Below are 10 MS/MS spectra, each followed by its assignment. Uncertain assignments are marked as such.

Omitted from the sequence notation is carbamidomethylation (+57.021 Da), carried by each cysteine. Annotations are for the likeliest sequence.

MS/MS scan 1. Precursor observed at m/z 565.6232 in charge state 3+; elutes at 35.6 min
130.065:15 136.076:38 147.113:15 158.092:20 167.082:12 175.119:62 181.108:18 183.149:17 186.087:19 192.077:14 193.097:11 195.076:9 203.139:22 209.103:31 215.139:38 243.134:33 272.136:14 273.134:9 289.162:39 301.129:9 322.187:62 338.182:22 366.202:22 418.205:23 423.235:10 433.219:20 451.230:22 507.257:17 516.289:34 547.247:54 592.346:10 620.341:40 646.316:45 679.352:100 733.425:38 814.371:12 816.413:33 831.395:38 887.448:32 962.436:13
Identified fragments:
  175.119 y1 +R
  289.162 y2 +N
  418.205 y3 +E
  547.247 y4 +E
  646.316 y5 +V
  831.395 y7 +GQ
  962.436 y8 +M
  507.257 b5
  620.341 b6 +L
  733.425 b7 +L
  158.092 y1-NH3
  272.136 y2-NH3
  814.371 y7-NH3
  592.346 a6
  186.087 int. GQ
  136.076 imm(Y)
Proposed peptide: KGASYLLMGQVEENR (confident, 99%)
Matched intensity: 44%

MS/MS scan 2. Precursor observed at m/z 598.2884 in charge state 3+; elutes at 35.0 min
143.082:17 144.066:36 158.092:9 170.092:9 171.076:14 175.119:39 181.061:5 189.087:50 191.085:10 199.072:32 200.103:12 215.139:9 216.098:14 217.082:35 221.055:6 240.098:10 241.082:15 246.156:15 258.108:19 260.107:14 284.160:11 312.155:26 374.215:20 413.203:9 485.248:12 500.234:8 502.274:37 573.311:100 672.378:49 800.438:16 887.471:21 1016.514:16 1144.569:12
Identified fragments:
  175.119 y1 +R
  246.156 y2 +A
  374.215 y3 +Q
  502.274 y4 +Q
  573.311 y5 +A
  672.378 y6 +V
  800.438 y7 +Q
  887.471 y8 +S
  1016.514 y9 +E
  1144.569 y10 +Q
  217.082 b2 +DT
  158.092 y1-NH3
  485.248 y4-NH3
  199.072 b2-H2O
  312.155 b3-H2O
  413.203 b4-H2O
  500.234 b5-H2O
  189.087 a2
  200.103 int. AQ
  215.139 int. TL
  216.098 int. SQ
  240.098 int. QE-H2O
  258.108 int. QE
  260.107 int. MQ
Proposed peptide: DTLTSMQESQVAQQAR (confident, 99%)
Matched intensity: 83%

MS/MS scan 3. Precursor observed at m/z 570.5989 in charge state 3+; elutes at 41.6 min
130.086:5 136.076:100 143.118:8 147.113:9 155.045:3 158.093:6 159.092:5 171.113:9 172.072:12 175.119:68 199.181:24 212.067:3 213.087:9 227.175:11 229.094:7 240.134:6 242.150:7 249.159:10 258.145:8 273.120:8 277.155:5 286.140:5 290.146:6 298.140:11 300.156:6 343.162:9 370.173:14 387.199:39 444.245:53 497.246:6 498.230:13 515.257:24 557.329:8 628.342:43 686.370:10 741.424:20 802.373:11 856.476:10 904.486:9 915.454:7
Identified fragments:
  175.119 y1 +R
  290.146 y2 +D
  387.199 y3 +P
  515.257 y4 +Q
  628.342 y5 +I
  741.424 y6 +L
  904.486 y7 +Y
  172.072 b2 +NG
  229.094 b3 +G
  158.093 y1-NH3
  273.120 y2-NH3
  370.173 y3-NH3
  497.246 y4-H2O
  498.230 y4-NH3
  155.045 b2-NH3
  212.067 b3-NH3
  199.181 int. LI-CO
  213.087 int. PD
  227.175 int. LI
  242.150 int. IQ
  249.159 int. YL-CO
  277.155 int. YL
  136.076 imm(Y)
Proposed peptide: NGGETSEMYLIQPDR (confident, 99%)
Matched intensity: 71%

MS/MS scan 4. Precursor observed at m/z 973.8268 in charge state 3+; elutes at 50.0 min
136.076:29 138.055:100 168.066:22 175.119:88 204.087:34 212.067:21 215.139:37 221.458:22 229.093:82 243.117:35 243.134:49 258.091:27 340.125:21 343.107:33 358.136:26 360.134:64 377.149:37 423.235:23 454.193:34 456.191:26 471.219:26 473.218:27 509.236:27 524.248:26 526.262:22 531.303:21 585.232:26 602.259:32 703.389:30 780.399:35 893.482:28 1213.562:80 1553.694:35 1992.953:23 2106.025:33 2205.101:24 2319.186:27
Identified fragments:
  175.119 y1 +R
  1213.562 y11
  1553.694 y14 +PQD
  1992.953 y18
  2106.025 y19 +L
  2205.101 y20 +V
  243.134 b2 +LE
  471.219 b4 +NN
  602.259 b5 +M
  454.193 b4-NH3
  585.232 b5-NH3
  215.139 a2
  340.125 int. ENN-H2O
  358.136 int. ENN
  360.134 int. NNM
  473.218 int. NNML
  136.076 imm(Y)
Proposed peptide: LENNMLVLPSVRPQDAGTYVCTATNR (probable, 90%)
Matched intensity: 49%

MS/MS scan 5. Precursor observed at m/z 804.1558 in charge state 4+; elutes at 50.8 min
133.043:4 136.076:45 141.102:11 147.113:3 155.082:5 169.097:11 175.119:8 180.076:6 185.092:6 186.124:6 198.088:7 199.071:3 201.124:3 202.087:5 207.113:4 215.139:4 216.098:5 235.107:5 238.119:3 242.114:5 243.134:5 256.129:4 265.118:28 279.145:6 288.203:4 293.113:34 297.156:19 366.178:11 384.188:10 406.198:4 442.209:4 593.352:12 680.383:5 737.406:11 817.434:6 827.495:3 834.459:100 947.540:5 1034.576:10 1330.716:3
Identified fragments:
  175.119 y1 +R
  288.203 y2 +L
  593.352 y5 +PAH
  680.383 y6 +S
  737.406 y7 +G
  834.459 y8 +P
  947.540 y9 +L
  1034.576 y10 +S
  1330.716 y13 +PAQ
  293.113 b2 +YE
  406.198 b3 +I
  817.434 y8-NH3
  265.118 a2
  141.102 int. PA-CO
  155.082 int. PG
  169.097 int. PA
  185.092 int. SP
  198.088 int. QS-H2O
  201.124 int. LS
  207.113 int. SF-CO
  215.139 int. EI-CO
  216.098 int. QS
  235.107 int. SF
  238.119 int. SPA-H2O
  242.114 int. PGS
  243.134 int. EI
  256.129 int. SPA
  297.156 int. PAQ
  384.188 int. SPAQ
  133.043 imm(C(cam))
  136.076 imm(Y)
Proposed peptide: YEIENCLANKVDLSFSPAQSLPGSPAHLR (probable, 90%)
Matched intensity: 89%

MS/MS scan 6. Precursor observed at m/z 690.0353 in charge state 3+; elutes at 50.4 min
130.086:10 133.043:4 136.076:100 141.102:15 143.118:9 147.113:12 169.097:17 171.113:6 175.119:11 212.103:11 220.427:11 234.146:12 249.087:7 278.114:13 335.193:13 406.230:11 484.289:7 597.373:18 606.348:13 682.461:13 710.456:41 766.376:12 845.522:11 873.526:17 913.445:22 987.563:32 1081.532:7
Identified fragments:
  147.113 y1 +K
  234.146 y2 +S
  335.193 y3 +T
  406.230 y4 +A
  606.348 y6 +SL
  766.376 y7 +C
  913.445 y8 +F
  1081.532 y10 +PA
  484.289 b4
  597.373 b5 +L
  710.456 b6 +L
  873.526 b7 +Y
  987.563 b8 +N
  130.086 y1-NH3
  682.461 a6
  845.522 a7
  141.102 int. PA-CO
  169.097 int. PA
  212.103 int. NP
  278.114 int. YN
  133.043 imm(C(cam))
  136.076 imm(Y)
Proposed peptide: VRVELLYNPAFCSLATSK (confident, 99%)
Matched intensity: 90%

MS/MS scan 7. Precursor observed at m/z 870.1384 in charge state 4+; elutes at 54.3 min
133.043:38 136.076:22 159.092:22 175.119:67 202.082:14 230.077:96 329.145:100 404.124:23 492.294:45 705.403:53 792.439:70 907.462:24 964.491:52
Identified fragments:
  175.119 y1 +R
  492.294 y4 +FAV
  705.403 y7 +GGV
  792.439 y8 +S
  907.462 y9 +D
  964.491 y10 +G
  230.077 b2 +ND
  329.145 b3 +V
  202.082 a2
  404.124 int. CAGD
  133.043 imm(C(cam))
Proposed peptide: NDVFSQNMFCAGDPSLKQDACQGDSGGVFAVR (probable, 90%)
Matched intensity: 93%

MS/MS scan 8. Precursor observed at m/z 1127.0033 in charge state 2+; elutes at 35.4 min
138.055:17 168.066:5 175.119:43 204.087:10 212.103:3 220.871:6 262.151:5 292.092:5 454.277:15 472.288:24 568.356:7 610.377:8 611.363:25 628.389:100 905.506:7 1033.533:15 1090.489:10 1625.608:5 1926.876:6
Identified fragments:
  175.119 y1 +R
  628.389 y5
  1926.876 y17
  212.103 b2 +NP
  1625.608 b15
  610.377 y5-H2O
  611.363 y5-NH3
  454.277 int. PTVR
Proposed peptide: NPDGSSSGPWCYTTDPTVRR (possible, 60%); else another sequence or form (possible, 40%)

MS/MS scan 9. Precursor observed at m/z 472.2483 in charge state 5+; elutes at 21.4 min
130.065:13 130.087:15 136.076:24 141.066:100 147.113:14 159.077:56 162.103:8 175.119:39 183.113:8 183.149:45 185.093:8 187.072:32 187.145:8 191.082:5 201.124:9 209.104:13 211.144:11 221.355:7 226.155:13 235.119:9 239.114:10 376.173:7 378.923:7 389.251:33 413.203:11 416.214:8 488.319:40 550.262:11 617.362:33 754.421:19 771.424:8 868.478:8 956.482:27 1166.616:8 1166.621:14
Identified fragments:
  175.119 y1 +R
  389.251 y3 +TL
  488.319 y4 +V
  617.362 y5 +E
  754.421 y6 +H
  956.482 y8 +SD
  1166.616 y10 +PI
  187.072 b2 +AD
  159.077 a2
  183.113 int. VT-H2O
  183.149 int. PI-CO
  201.124 int. VT
  209.104 int. AH
  211.144 int. PI
  226.155 int. PK
  235.119 int. HP
  239.114 int. TH
  376.173 int. THH
  413.203 int. PISD
  550.262 int. PISDH
Proposed peptide: ADPPKAHVTHHPISDHEVTLR (probable, 90%)
Matched intensity: 64%

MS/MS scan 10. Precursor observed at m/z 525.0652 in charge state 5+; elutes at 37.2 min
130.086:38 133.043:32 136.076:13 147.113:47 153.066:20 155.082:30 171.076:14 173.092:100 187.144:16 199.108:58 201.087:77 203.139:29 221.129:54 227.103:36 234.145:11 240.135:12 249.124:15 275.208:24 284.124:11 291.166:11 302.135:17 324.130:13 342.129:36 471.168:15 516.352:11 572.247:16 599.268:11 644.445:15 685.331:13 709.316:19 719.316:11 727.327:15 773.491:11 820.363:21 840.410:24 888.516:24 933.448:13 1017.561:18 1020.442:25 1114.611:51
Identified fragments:
  147.113 y1 +K
  275.208 y2 +K
  516.352 y4 +QI
  644.445 y5 +K
  773.491 y6 +E
  888.516 y7 +D
  1017.561 y8 +E
  1114.611 y9 +P
  201.087 b2 +AE
  302.135 b3 +T
  1020.442 b9
  130.086 y1-NH3
  284.124 b3-H2O
  173.092 a2
  199.108 int. PE-CO
  221.129 int. TF-CO
  227.103 int. PE
  249.124 int. TF
  324.130 int. HAD
  342.129 int. PED
  599.268 int. PEDEK
  727.327 int. PEDEKQ
  133.043 imm(C(cam))
Proposed peptide: AETFTFHADICTLPEDEKQIKK (confident, 99%)
Matched intensity: 72%

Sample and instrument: The sample material stems from Equus caballus. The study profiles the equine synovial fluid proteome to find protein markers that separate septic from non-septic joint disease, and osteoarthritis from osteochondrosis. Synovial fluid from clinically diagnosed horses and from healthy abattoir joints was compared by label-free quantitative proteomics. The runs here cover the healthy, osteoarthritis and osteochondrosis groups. Protease for the digest: trypsin. What were the spectra measured on? Q Exactive.